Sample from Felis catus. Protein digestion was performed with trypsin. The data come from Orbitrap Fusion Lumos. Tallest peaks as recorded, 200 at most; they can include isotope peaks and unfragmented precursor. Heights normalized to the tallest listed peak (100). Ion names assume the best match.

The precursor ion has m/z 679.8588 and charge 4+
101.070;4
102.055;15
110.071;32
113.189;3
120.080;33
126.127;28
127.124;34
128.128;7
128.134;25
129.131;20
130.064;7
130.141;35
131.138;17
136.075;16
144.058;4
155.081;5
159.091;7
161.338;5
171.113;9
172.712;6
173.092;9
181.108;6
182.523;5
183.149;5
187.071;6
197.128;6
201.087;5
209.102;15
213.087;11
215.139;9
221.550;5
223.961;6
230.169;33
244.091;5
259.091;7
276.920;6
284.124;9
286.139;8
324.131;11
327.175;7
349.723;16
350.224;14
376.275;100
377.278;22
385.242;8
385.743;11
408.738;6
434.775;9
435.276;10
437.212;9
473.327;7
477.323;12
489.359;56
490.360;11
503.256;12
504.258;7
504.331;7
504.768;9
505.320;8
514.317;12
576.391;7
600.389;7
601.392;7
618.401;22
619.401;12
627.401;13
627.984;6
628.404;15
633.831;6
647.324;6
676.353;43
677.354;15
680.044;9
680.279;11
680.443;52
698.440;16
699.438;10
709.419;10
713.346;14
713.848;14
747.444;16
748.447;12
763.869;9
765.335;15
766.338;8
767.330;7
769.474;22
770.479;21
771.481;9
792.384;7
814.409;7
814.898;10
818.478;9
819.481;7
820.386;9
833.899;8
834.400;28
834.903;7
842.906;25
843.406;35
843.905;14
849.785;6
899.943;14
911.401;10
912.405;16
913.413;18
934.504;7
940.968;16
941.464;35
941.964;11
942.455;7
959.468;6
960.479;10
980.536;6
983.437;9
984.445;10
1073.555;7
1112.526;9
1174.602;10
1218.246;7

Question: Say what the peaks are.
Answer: 376.275: y1, 489.359: y2, 676.353: b4, 130.141: tag reporter, 941.464: b7-H2O, 843.406: b14^2 13C, 127.124: tag reporter, 230.169: whole tag, 110.071: Imm-H, 126.127: tag reporter, 128.134: tag reporter, 842.906: b14^2, 618.401: y3, 377.278: y1 13C, 129.131: tag reporter, 131.138: tag reporter, 747.444: y4, 940.968: b16-H2O^2, 102.055: Imm-E, 677.354: b4 13C, 713.346: b11^2, 843.905: b14^2 13C2, 713.848: b11^2 13C, 619.401: y3 13C, 748.447: y4 13C, 490.360: y2 13C, 763.869: b12^2, 284.124: DPA internal, 818.478: y5, 833.899: b14-H2O^2, 819.481: y5 13C, 600.389: y3-H2O, 128.128: tag reporter, 959.468: b7

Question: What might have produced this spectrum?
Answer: {"(tmt)-MSLDPADLTHDTTGLTAEELK(tmt)": "confident"}

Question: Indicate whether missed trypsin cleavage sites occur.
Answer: There are none.

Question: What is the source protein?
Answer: Cytochrome b5 heme-binding domain-containing protein (NENF, A0ABI7W6Z4), residues 112 to 132.

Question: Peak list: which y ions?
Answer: y1, y2, y3, y4 and y5.

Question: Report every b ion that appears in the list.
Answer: b4, b7, b11, b12 and b14.